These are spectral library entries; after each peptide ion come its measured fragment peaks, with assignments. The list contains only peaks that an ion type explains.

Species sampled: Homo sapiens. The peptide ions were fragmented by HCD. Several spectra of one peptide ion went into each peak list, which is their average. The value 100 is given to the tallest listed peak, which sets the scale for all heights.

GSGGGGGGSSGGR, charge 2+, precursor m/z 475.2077
mz=577.268 int=100 = y7+
mz=634.289 int=99 = y8+
mz=466.201 int=97 = precursor-H2O++
mz=691.310 int=94 = y9+
mz=520.246 int=70 = y6+
mz=748.331 int=54 = y10+
mz=805.353 int=49 = y11+
mz=403.180 int=46 = y11++
mz=463.225 int=40 = y5+
mz=184.071 int=36 = b3-H2O+
mz=376.193 int=33 = y4+
mz=259.103 int=31 = b4+
mz=374.669 int=30 = y10++
mz=355.135 int=26 = b6-H2O+
mz=394.174 int=26 = y11-H2O++
mz=298.114 int=24 = b5-H2O+
mz=346.159 int=23 = y9++
mz=446.696 int=22 = y12++
mz=241.093 int=21 = b4-H2O+
mz=145.061 int=18 = b2+
mz=202.082 int=18 = b3+
mz=289.161 int=17 = y3+
mz=229.093 int=17 = internal GGGG
mz=316.125 int=16 = b5+
mz=117.066 int=16 = a2+
mz=412.157 int=15 = b7-H2O+
mz=365.664 int=12 = y10-H2O++
mz=308.642 int=11 = y8-H2O++
mz=373.146 int=11 = b6+
mz=172.072 int=11 = internal GGG
mz=317.648 int=11 = y8++
mz=437.690 int=10 = y12-H2O++
Reliability: confident

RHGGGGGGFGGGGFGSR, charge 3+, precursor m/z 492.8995
mz=120.081 int=100 = imm(F)
mz=636.295 int=64 = b8+
mz=694.325 int=55 = y8+
mz=175.119 int=27 = y1+
mz=580.283 int=21 = y6+
mz=319.174 int=20 = y3+
mz=608.299 int=18 = a8+
mz=290.141 int=17 = b7++
mz=755.368 int=16 = a9+
mz=318.651 int=16 = b8++
mz=177.102 int=12 = internal GF-CO
mz=195.087 int=11 = internal HG
mz=523.263 int=11 = y5+
mz=466.241 int=10 = y4+
mz=579.272 int=7 = b7+
mz=158.092 int=7 = y1-NH3+
mz=261.630 int=5 = b6++
mz=145.061 int=5 = internal GS
mz=205.096 int=5 = internal GF
mz=302.146 int=5 = y3-NH3+
mz=420.698 int=5 = b10++
mz=127.050 int=4 = internal GS-H2O
mz=783.362 int=4 = b9+
mz=392.186 int=4 = b9++
mz=841.394 int=4 = y9+
mz=449.211 int=4 = b11++
mz=551.281 int=4 = a7+
mz=172.071 int=4 = internal GGG
Reliability: confident